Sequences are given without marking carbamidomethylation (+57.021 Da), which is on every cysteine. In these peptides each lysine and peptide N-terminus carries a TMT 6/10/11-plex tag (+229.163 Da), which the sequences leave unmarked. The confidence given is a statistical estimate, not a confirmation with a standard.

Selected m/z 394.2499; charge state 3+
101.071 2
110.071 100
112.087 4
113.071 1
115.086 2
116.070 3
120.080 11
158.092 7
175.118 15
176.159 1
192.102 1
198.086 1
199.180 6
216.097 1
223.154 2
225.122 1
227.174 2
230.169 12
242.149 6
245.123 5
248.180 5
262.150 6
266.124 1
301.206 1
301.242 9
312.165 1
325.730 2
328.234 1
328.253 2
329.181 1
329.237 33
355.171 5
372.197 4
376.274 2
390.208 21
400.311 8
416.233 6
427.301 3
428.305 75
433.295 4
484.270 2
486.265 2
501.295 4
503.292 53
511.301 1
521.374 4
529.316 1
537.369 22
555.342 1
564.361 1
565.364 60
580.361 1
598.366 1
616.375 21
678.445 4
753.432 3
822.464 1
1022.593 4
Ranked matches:
- VVHIIQSR | 99%
Mods: only the fixed ones | Calculated mass: 1179.7291 Da | Share of listed intensity explained: 87% | Protein match: NET domain-containing protein (NEMVEDRAFT_v1g18826, A7SWS3) | Position in protein: 34-41 | Species: Nematostella vectensis | Neutral mass: 1179.728 Da
Identified fragments: 175.118 y1 +R, 262.150 y2 +S, 390.208 y3 +Q, 503.292 y4 +I, 616.375 y5 +I, 753.432 y6 +H, 329.237 b1 +V, 428.305 b2 +V, 565.364 b3 +H, 678.445 b4 +I, 158.092 y1-NH3, 245.123 y2-NH3, 372.197 y3-H2O, 486.265 y4-NH3, 598.366 y5-H2O, 301.242 a1, 400.311 a2, 537.369 a3, 198.086 int. QS-H2O, 199.180 int. II-CO, 216.097 int. QS, 227.174 int. II, 242.149 int. IQ, 329.181 int. IQS, 101.071 immonium Q, 110.071 immonium H, 112.087 immonium R-NH3, 230.169 intact tag

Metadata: Organism(s): Nematostella vectensis. Sample conditions: material: decellularized mesoglea (extracellular matrix). The protease used was trypsin. Spectra from Q Exactive.